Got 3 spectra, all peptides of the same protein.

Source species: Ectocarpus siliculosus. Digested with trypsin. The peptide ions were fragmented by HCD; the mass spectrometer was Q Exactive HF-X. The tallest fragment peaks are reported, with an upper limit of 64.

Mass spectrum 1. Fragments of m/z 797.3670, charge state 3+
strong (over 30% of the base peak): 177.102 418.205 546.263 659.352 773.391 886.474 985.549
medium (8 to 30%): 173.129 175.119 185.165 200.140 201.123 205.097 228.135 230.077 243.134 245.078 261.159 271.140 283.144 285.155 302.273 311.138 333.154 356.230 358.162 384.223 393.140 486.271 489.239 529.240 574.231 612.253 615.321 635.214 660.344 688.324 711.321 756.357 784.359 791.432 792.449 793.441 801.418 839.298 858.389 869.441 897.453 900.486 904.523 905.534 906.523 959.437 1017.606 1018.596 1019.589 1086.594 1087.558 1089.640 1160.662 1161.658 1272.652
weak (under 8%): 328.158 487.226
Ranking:
- GFQYDNMFDWTVLNLQNER (0.99)
Peak annotations: y6 at 773.391, y7 at 886.474, y4 at 546.263, y8 at 985.549, y5 at 659.352, a2 at 177.102, y3 at 418.205, y1 at 175.119, y9 at 1086.594, b3 at 333.154, b2 at 205.097, int. TV at 201.123, int. TV-CO at 173.129, y6-NH3 at 756.357, int. LN at 228.135, y7-NH3 at 869.441, b7-NH3 at 839.298, y4-NH3 at 529.240, int. LN-CO at 200.140, int. DN at 230.077, int. YDN at 393.140

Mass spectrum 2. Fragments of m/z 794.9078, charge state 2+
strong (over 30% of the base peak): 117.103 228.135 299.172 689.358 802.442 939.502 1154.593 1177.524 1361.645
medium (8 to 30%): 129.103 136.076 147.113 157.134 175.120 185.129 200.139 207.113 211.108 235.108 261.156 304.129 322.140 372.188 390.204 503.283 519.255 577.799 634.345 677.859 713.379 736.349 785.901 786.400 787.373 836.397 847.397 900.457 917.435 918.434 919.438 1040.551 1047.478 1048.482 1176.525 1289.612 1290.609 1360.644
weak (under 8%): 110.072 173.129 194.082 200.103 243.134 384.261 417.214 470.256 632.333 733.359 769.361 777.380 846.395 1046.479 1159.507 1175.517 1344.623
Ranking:
- YASINTHIGIEQSR (0.99)
Peak annotations: y6 at 689.358, y7 at 802.442, y10 at 1154.593, y8 at 939.502, precursor-NH3²⁺ at 786.400, b3 at 322.140, y12²⁺ at 677.859, b2 at 235.108, imm Y at 136.076, y9 at 1040.551, b3-H2O at 304.129, b7 at 787.373, precursor-H2O²⁺ at 785.901, y4 at 519.255, a2 at 207.113, y10²⁺ at 577.799, y1 at 175.120, y11²⁺ at 634.345, b8 at 900.457, y13²⁺ at 713.379, y5 at 632.333, y8²⁺ at 470.256, b7-H2O at 769.361, imm H at 110.072, b4-H2O at 417.214, int. IE at 243.134
Looks chimeric with: VQALEEANNDLENK, 2+, precursor 793.89. Ions: y1 at 147.113, b2 at 228.135, y2 at 261.156, b3 at 299.172, y4 at 503.283, y7 at 846.395, y8 at 917.435, y9 at 1046.479, y10 at 1175.517

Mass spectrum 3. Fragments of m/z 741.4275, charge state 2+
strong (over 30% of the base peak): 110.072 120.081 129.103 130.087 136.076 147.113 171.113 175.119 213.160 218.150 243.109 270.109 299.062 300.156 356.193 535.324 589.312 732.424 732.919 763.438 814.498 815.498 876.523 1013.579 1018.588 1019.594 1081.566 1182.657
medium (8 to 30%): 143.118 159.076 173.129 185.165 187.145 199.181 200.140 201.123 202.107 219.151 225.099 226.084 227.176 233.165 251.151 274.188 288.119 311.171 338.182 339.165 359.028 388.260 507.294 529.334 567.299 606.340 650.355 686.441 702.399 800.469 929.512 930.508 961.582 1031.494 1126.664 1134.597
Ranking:
- QNIIHIIDFGLAK (0.99)
Peak annotations: precursor-NH3²⁺ at 732.919, imm F at 120.081, y1-H2O at 129.103, b2 at 243.109, y9 at 1013.579, y1 at 147.113, b3 at 356.193, y2 at 218.150, y5 at 535.324, int. GL at 171.113, imm H at 110.072, y7 at 763.438, precursor-H2O²⁺ at 732.424, y1-NH3 at 130.087, y8 at 876.523, b5-NH3 at 589.312, b7-H2O M+1 at 815.498, b7-H2O at 814.498, b2-H2O at 225.099, b3-H2O at 338.182, y9²⁺ at 507.294, b3-NH3 at 339.165, y10 at 1126.664, b8-NH3 at 930.508, int. IH at 251.151, y6 at 650.355, y2-NH3 at 201.123, y2-H2O at 200.140, int. II-CO at 199.181, b2-NH3 at 226.084, b5 at 606.340, int. GL-CO at 143.118, b10-NH3 at 1134.597, b6-NH3 at 702.399, int. II at 227.176, y4 at 388.260

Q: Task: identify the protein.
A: Casein kinase I (CK, D7FMN1).

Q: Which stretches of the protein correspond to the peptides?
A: QNIIHIIDFGLAK (246-258), YASINTHIGIEQSR (283-296), GFQYDNMFDWTVLNLQNER (385-403).

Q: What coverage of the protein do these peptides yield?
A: 46 of its 499 residues (9%).